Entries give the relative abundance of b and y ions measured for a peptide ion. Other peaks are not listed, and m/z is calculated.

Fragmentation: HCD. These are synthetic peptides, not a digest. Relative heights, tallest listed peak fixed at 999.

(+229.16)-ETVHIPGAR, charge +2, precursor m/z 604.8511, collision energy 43
175.119/529 = y1
246.156/40 = y2
303.178/50 = y3
348.698/240 = b4++
359.213/360 = b1
400.230/769 = y4
405.240/30 = b5++
460.260/539 = b2
513.314/200 = y5
559.329/999 = b3
650.373/190 = y6
696.388/909 = b4
749.442/90 = y7
809.472/160 = b5
850.489/270 = y8

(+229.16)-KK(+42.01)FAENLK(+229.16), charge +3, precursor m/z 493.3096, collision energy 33
264.689/200 = b2++
338.223/200 = b3++
373.742/40 = b4++
376.276/999 = y1
438.263/30 = b5++
475.779/30 = y6++
489.360/330 = y2
528.371/659 = b2
603.403/350 = y3
675.439/130 = b3
732.445/150 = y4
746.476/60 = b4
803.482/80 = y5
875.519/30 = b5

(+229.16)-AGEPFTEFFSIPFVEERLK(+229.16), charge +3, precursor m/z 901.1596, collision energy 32
120.081/300 = F immonium
301.207/90 = b1
323.234/90 = y3++
358.229/70 = b2
376.276/110 = y1
387.755/120 = y4++
487.271/480 = b3
489.360/70 = y2
501.811/10 = y6++
584.324/40 = b4
623.871/490 = y8++
645.461/30 = y3
680.414/60 = y9++
723.930/50 = y10++
731.393/170 = b5
774.503/70 = y4
797.464/50 = y11++
832.440/110 = b6
870.998/70 = y12++
903.546/50 = y5
935.519/30 = y13++
961.483/480 = b7
986.043/50 = y14++
1002.615/50 = y6
1059.577/20 = y15++
1107.059/30 = b17++
1108.104/220 = y16++
1149.683/70 = y7
1163.601/20 = b18++
1172.625/30 = y17++
1201.136/40 = y18++
1246.736/999 = y8
1255.620/80 = b9
1342.652/150 = b10
1359.820/60 = y9
1446.852/130 = y10
1455.736/70 = b11
1593.920/70 = y11
1740.989/30 = y12
1870.031/20 = y13
1971.079/10 = y14

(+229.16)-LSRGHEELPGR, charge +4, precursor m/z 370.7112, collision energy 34
165.100/210 = y3++
175.119/260 = y1
232.140/180 = y2
260.827/50 = b5+++
293.697/10 = b3++
303.842/130 = b6+++
322.208/30 = b4++
329.193/999 = y3
346.856/200 = b7+++
390.738/559 = b5++
442.277/100 = y4
455.259/370 = b6++
519.780/509 = b7++
571.320/20 = y5
576.322/20 = b8++

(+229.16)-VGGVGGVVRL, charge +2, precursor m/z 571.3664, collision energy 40
132.102/40 = y1
272.184/40 = y5++
288.203/80 = y2
300.695/30 = y6++
329.239/400 = b1
386.260/130 = b2
387.271/50 = y3
443.282/220 = b3
505.819/270 = b9++
542.350/200 = b4
543.361/80 = y5
599.371/130 = b5
600.383/150 = y6
656.393/999 = b6
699.451/40 = y7
755.461/869 = b7
756.473/350 = y8
813.494/639 = y9
854.530/290 = b8

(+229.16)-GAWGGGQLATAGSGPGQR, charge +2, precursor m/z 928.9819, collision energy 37
175.119/410 = y1
287.192/500 = b1
303.178/40 = y2
358.229/999 = b2
360.199/30 = y3
457.252/250 = y4
514.273/240 = y5
544.308/450 = b3
601.330/330 = b4
658.351/350 = b5
715.372/170 = b6
729.364/250 = y8
830.411/240 = y9
843.431/579 = b7
901.449/280 = y10
956.515/330 = b8
1014.533/170 = y11
1027.552/250 = b9
1128.600/170 = b10
1142.591/50 = y12
1199.637/160 = b11
1256.658/220 = b12
1313.656/400 = y15
1343.691/70 = b13
1400.712/40 = b14
1499.735/160 = y16
1570.772/40 = y17
1682.845/40 = b17

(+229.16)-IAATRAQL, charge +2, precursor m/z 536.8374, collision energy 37
132.102/170 = y1
260.160/160 = y2
331.198/70 = y3
343.254/999 = b1
371.742/999 = b5++
407.261/230 = b6++
414.291/500 = b2
471.290/480 = b7++
485.328/759 = b3
487.299/60 = y4
586.376/290 = b4
588.346/80 = y5
659.383/170 = y6
730.421/779 = y7

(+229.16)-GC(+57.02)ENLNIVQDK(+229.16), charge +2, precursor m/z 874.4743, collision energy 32
287.192/90 = b1
376.276/999 = y1
447.222/80 = b2
491.303/190 = y2
576.265/210 = b3
619.361/290 = y3
690.308/250 = b4
718.430/300 = y4
803.392/160 = b5
831.514/80 = y5
917.435/420 = b6
945.557/140 = y6
1030.519/340 = b7
1129.587/280 = b8
1172.684/60 = y8
1257.646/90 = b9
1301.726/60 = y9
1372.673/410 = b10

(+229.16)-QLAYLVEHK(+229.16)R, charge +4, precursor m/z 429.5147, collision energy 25
175.119/20 = y1
299.854/20 = y5+++
335.222/70 = y3++
337.548/40 = y6+++
358.229/290 = b1
391.903/60 = y7+++
399.743/160 = y4++
449.277/619 = y5++
471.313/430 = b2
505.819/669 = y6++
542.350/380 = b3
587.351/999 = y7++
622.869/120 = y8++
705.413/180 = b4
818.497/30 = b5

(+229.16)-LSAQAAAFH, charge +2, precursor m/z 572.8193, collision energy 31
156.077/999 = y1
303.145/240 = y2
343.254/40 = b1
374.182/60 = y3
430.286/90 = b2
445.219/20 = y4
501.323/180 = b3
516.257/10 = y5
629.382/90 = b4
700.419/140 = b5
771.456/230 = b6
802.384/10 = y8
842.493/450 = b7
989.562/260 = b8

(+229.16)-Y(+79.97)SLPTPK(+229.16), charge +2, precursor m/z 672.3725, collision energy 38
376.276/110 = y1
473.200/200 = b1
473.328/999 = y2
560.232/290 = b2
574.376/70 = y3
671.429/739 = y4
673.316/539 = b3
770.369/30 = b4
784.513/70 = y5
871.545/90 = y6